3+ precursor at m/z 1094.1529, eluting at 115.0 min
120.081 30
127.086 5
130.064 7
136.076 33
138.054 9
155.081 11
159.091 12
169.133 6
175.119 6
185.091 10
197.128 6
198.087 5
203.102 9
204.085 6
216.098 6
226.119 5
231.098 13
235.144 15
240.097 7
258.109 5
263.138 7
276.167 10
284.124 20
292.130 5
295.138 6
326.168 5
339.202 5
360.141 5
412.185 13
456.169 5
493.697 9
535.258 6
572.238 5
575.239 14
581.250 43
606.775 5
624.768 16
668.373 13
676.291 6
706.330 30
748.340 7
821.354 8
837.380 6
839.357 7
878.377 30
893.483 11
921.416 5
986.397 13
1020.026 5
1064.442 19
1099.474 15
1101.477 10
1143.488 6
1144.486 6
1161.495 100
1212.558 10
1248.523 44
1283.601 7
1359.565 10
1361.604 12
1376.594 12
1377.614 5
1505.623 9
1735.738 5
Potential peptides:
1) VYPGEQYTYM[Oxidation]LLATEEQSPGEGDGNC[Carbamidomethyl]VTR [98%]
Mods: oxidation on M10 and carbamidomethylation on C26; Chemical formula: C139H210N36O52S2; Precursor mass error: +1.0 ppm; Backbone bonds with an ion: 15 of 28; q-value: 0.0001; Protein match: Ceruloplasmin (CP, P00450); Precursor neutral mass: 3279.437 Da; Order not shown by the fragments: V1-Y2, P3-Y7, T8-Y9, L12-E15, G20-E21, G24-V27
Assignments: 175.12: y1 | 276.17: y2 | 706.33: y6 | 821.35: y7 | 878.38: y8 | 1064.44: y10 | 1161.50: y11 | 581.25: y11²⁺ | 624.77: y12²⁺ | 1376.59: y13 | 1505.62: y14 | 263.14: b2 | 837.38: b7 | 1101.48: b9 | 1248.52: b10 | 1361.60: b11 | 1143.49: y11-H2O | 1359.57: y13-NH3 | 235.14: a2 | 127.09: int PG-CO | 155.08: int PG | 185.09: int SP | 198.09: int QS-H2O | 203.10: int TE-CO | 216.10: int QS | 231.10: int TE | 240.10: int EQ-H2O | 258.11: int EQ | 284.12: int PGE | 292.13: int QY | 360.14: int TEE | 412.19: int PGEQ | 456.17: int PGEGD | 676.29: int PGEQYT | 136.08: immonium Y | 1144.49: y11-H2O M+1

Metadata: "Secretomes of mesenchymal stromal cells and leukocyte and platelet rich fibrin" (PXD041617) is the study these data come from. The biological material was derived from Homo sapiens. Experimental condition: material: L-PRF conditioned medium; extract: conditioned medium, 3 kDa ultrafiltration. Peptides were produced with trypsin as the protease. Instrument: LTQ Orbitrap Elite; fragmentation: HCD.